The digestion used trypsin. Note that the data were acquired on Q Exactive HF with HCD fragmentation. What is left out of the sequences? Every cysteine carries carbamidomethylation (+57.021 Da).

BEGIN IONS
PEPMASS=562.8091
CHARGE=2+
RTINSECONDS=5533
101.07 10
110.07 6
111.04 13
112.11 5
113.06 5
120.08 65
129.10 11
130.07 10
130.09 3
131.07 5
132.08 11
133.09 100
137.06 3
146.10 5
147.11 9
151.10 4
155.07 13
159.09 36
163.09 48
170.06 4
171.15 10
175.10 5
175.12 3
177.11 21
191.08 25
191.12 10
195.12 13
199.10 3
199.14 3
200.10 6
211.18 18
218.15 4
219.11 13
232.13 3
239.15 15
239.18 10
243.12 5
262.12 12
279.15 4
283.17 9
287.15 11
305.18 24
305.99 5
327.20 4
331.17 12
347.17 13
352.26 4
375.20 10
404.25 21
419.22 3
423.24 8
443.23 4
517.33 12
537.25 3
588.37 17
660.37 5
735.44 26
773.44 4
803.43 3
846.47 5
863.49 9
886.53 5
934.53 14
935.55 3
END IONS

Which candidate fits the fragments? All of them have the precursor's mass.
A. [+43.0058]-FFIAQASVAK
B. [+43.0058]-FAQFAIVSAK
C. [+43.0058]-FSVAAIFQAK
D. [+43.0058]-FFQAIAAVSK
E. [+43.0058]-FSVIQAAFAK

The peptide is [+43.0058]-FAQFAIVSAK (B). Matched b and y ions by option: 5 for A, 12 for B, 4 for C, 6 for D and 4 for E.

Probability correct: 0.85
Assignments: 101.07 immonium Q; 120.08 immonium F; 129.10 y1-H2O; 130.09 y1-NH3; 147.11 y1; 163.09 a1; 191.08 b1; 218.15 y2; 262.12 b2; 305.18 y3; 347.17 AQF internal; 404.25 y4; 423.24 y8-H2O++; 517.33 y5; 537.25 b4; 588.37 y6; 735.44 y7; 846.47 y8-NH3; 863.49 y8; 934.53 y9